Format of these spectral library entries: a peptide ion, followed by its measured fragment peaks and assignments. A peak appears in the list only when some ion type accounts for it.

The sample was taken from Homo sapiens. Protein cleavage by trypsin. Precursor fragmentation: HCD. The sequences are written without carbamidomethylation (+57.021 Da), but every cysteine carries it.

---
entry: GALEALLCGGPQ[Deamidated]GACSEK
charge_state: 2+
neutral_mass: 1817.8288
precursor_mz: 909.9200
Mz: [1264.534, 1151.450, 991.411, 242.149, 651.273, 129.102, 314.171, 934.386, 147.113, 284.123, 523.218, 877.367, 555.311, 442.229, 594.259, 1377.623, 355.161, 1134.430, 353.179, 527.318]
intensity: [100.0, 98.5, 95.6, 66.5, 64.2, 58.1, 55.9, 49.5, 49.3, 48.8, 48.3, 45.6, 44.9, 22.8, 21.0, 20.7, 19.0, 18.5, 18.3, 17.5]
label: ["y12", "y11", "y10", "b3", "y6", "y1-H2O", "ALE internal", "y9", "y1", "GPQ[Deamidated] internal", "y4", "y8", "b6", "b5", "y5", "y13", "PQ[Deamidated]GA internal", "y11-NH3", "b4-H2O", "a6"]
Match confidence: 99%

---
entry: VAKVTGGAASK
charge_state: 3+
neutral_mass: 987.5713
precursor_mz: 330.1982
Mz: [129.102, 690.378, 591.310, 200.139, 490.262, 234.145, 445.258, 305.182, 409.739, 299.206, 147.113, 143.118, 281.197, 433.240, 672.364, 130.087, 376.220, 216.133, 436.252, 573.297, 171.114]
intensity: [100.0, 56.9, 53.4, 29.2, 25.4, 18.9, 18.2, 16.3, 14.7, 12.3, 11.9, 10.7, 8.3, 8.0, 7.6, 7.3, 5.6, 5.1, 4.9, 4.7, 4.5]
label: ["y1-H2O", "y8", "y7", "AK internal", "y6", "y2", "y10++", "y3", "y9++", "b3", "y1", "a2", "b3-H2O", "y5", "y8-H2O", "y1-NH3", "y4", "y2-H2O", "y10-H2O++", "y7-H2O", "b2"]
Match confidence: 99%

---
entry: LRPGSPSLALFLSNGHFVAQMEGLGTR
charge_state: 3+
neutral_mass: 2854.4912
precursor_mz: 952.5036
Mz: [946.835, 1208.617, 1061.546, 962.470, 824.452, 260.107, 1168.599, 897.978, 253.166, 891.437, 992.584, 1293.657, 1139.652, 879.499, 1510.858, 201.124, 270.192, 503.294, 983.043, 763.383, 946.501, 1205.610, 373.191, 673.340, 1453.816, 1015.537, 632.341, 570.331]
intensity: [100.0, 84.4, 74.8, 73.4, 59.6, 44.2, 40.3, 38.4, 30.2, 29.7, 29.1, 25.2, 24.8, 24.1, 24.0, 24.0, 23.2, 23.2, 22.6, 22.5, 21.6, 19.9, 19.8, 19.7, 19.4, 17.3, 10.8, 10.7]
label: ["p-NH3+++", "y11", "y10", "y9", "b16++", "QM internal", "b22-NH3++", "b17++", "b2-NH3", "y8", "b10", "y25++", "b11", "b9", "b15", "SL internal", "b2", "y5", "b19++", "y7", "p-H2O+++", "b23++", "y7-H2O++", "y12++", "b14", "y19-H2O++", "y6", "b11++"]
Match confidence: 98%

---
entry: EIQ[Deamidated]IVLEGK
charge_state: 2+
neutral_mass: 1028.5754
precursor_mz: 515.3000
Mz: [215.139, 545.330, 446.261, 185.165, 204.135, 787.457, 658.415, 333.177, 225.124, 129.103, 315.166, 243.134, 354.165, 213.160, 769.443, 147.113, 467.251, 342.203, 130.087, 372.176, 186.123, 566.322, 455.287]
intensity: [100.0, 91.9, 75.4, 59.5, 54.8, 51.9, 44.5, 37.8, 35.0, 32.9, 32.4, 32.3, 29.9, 25.6, 21.9, 15.6, 15.1, 11.7, 10.7, 8.4, 8.3, 6.6, 5.2]
label: ["a2", "y5", "y4", "IV-CO internal", "y2", "y7", "y6", "y3", "b2-H2O", "y1-H2O", "y3-H2O", "b2", "b3-H2O", "IV internal", "y7-H2O", "y1", "b4-H2O", "Q[Deamidated]IV internal", "y1-NH3", "b3", "y2-H2O", "b5-H2O", "IQ[Deamidated]IV internal"]
Match confidence: 90%